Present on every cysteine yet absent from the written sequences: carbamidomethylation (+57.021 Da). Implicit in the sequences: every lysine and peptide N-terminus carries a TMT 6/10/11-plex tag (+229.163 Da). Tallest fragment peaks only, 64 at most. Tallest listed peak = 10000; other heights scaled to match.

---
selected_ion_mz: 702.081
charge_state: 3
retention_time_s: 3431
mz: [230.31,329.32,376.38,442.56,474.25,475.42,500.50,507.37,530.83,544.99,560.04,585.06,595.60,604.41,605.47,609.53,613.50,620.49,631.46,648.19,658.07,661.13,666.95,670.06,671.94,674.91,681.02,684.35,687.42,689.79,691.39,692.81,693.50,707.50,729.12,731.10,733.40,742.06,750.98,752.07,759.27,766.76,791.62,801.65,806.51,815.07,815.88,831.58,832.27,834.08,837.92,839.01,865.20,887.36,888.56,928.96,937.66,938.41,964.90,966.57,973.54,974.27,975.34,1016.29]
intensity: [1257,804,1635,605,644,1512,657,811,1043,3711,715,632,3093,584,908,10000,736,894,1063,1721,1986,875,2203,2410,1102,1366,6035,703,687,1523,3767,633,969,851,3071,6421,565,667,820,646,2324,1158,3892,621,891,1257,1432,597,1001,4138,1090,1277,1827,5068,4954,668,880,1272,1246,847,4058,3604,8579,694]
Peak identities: 329.32: b1, 376.38: y1, 442.56: b2, 475.42: y2, 544.99: b5++, 604.41: y3, 609.53: b6++, 658.07: b7++, 691.39: y4, 707.50: b8++, 742.06: b9-H2O++, 750.98: b9++, 806.51: b10-H2O++, 815.88: b10++, 832.27: y10++, 865.20: b11++, 887.36: y6
Peptide matches:
#1 VICKEEPVSEVK | 99%
Modifications: only the fixed ones | Matched intensity: 30% | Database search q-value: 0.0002 | Source protein: Formin-binding protein 4 (FNBP4, Q8N3X1) | Position in protein: 345-356 | Protein's organism: Homo sapiens | Stretches of unproven order: C3-E5

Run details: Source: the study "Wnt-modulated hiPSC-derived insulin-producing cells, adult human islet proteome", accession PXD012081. The sample analysed here came from Homo sapiens. Sample details: run type: fraction series; material: hiPSC-derived pancreatic endocrine cells and adult pancreatic islets (mixed in TMT pool); extract: basic pH reversed-phase peptide fraction. The sample was digested using trypsin. MS2 spectra: CID, acquired on Orbitrap Fusion. Fragment m/z values are accurate only to about 0.5.